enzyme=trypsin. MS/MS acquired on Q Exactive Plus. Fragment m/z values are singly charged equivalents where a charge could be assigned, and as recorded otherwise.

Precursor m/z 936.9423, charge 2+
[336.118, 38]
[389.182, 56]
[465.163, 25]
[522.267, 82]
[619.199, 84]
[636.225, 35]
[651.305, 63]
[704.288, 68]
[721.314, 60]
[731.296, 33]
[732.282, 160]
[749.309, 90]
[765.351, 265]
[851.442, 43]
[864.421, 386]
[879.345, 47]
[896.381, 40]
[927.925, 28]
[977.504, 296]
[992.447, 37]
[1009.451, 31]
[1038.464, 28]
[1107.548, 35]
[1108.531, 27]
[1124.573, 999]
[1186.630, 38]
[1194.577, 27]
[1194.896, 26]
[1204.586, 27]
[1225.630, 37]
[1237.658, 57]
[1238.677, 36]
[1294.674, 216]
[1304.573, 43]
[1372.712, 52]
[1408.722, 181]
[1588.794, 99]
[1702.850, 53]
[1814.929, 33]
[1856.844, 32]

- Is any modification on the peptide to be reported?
  No, nothing to report.

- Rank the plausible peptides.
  {"GDYENGIFIVNEGNFGK": "99%"}

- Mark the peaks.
  b3 336.118
b4 465.163
y5 522.267
b6-NH3 619.199
b6 636.225
y6 651.305
a7 721.314
b7-H2O 731.296
b7-NH3 732.282
b7 749.309
y7 765.351
y8 864.421
b8-NH3 879.345
b8 896.381
y9 977.504
y10-NH3 1107.548
b10 1108.531
y10 1124.573
y11 1237.658
y12 1294.674
y13 1408.722

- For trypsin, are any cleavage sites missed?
  Count: 0.

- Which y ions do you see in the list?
  y5, y6, y7, y8, y9, y10, y11, y12 and y13.